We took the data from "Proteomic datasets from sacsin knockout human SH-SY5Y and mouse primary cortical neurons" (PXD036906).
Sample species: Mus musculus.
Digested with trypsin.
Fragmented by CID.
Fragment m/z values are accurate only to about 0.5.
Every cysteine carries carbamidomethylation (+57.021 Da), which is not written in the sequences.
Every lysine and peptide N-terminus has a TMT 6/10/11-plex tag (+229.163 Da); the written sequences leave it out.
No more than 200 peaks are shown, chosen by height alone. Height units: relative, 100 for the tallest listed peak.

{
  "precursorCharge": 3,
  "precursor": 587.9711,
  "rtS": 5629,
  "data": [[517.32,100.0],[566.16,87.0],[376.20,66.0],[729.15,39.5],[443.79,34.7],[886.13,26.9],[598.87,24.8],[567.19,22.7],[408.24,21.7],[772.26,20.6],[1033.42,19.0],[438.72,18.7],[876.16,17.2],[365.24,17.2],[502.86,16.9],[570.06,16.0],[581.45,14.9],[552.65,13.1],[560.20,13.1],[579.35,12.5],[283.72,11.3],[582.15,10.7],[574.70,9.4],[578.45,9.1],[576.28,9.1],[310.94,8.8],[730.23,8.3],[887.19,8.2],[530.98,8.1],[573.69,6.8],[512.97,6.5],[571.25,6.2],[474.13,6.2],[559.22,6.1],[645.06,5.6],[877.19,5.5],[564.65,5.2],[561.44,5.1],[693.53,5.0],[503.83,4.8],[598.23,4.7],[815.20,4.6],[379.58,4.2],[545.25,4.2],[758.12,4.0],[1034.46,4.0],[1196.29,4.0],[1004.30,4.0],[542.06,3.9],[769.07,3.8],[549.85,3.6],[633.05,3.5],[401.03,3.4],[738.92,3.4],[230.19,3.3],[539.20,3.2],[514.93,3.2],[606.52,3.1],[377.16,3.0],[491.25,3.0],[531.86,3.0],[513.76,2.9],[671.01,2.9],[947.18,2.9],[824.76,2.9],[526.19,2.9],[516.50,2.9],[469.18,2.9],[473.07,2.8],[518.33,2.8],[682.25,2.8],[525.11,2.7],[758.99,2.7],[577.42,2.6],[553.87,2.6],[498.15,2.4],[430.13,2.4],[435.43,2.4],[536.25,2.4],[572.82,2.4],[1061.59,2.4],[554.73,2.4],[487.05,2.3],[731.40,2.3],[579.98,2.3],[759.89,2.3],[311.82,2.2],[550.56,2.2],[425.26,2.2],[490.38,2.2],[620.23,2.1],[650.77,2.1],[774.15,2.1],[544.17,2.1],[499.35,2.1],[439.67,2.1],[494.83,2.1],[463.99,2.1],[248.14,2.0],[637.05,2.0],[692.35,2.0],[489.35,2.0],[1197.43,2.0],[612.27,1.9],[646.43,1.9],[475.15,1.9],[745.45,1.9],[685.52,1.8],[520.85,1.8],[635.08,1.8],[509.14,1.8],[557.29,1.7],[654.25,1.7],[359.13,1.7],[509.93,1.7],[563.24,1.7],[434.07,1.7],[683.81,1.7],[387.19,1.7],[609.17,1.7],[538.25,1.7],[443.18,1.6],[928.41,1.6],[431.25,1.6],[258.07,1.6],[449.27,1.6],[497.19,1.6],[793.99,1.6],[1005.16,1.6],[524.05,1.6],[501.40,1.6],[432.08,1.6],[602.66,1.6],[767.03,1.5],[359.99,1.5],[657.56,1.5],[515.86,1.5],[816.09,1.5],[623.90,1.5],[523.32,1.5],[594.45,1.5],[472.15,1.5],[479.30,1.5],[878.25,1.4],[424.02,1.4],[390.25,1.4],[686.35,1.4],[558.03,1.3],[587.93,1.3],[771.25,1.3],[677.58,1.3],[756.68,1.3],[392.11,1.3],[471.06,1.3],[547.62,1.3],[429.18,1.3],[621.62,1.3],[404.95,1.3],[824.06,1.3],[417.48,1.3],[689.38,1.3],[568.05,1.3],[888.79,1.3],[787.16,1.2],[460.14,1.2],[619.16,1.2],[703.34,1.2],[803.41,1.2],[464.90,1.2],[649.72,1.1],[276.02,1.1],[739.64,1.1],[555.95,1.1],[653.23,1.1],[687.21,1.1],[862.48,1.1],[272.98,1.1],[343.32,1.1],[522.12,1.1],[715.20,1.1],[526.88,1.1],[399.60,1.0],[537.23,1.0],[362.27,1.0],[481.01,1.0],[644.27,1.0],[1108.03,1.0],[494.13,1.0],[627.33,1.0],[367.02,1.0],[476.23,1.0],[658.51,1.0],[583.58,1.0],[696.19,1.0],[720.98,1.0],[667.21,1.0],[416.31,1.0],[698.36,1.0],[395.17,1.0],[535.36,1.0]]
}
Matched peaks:
469.18: y3 +FM(+15.99)R
566.16: y4 +P
283.72: y4(2+)
729.15: y5 +Y
365.24: y5(2+)
876.16: y6 +F
438.72: y6(2+)
947.18: y7 +A
1004.30: y8 +G
502.86: y8(2+)
645.06: b3 +WTQ
815.20: b5 +LG
408.24: b5(2+)
886.13: b6 +A
443.79: b6(2+)
1033.42: b7 +F
598.87: b8(2+) +Y
517.32: b7(2+) or b2
582.15: p-H2O(3+)
567.19: y4+i
730.23: y5+i
816.09: b5+i
877.19: y6+i
887.19: b6+i
1005.16: y8+i
1034.46: b7+i
Possible sequences:
  WTQLGAFYPFM(+15.99)R: 0.99
Calculated monoisotopic mass: 1760.8911 Da
Matched intensity: 49%
Backbone bonds with an ion: 7 of 11
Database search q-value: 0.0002
Source protein: Lysosomal alpha-glucosidase (Gaa, P70699)
Protein positions: 661-672
Species: Mus musculus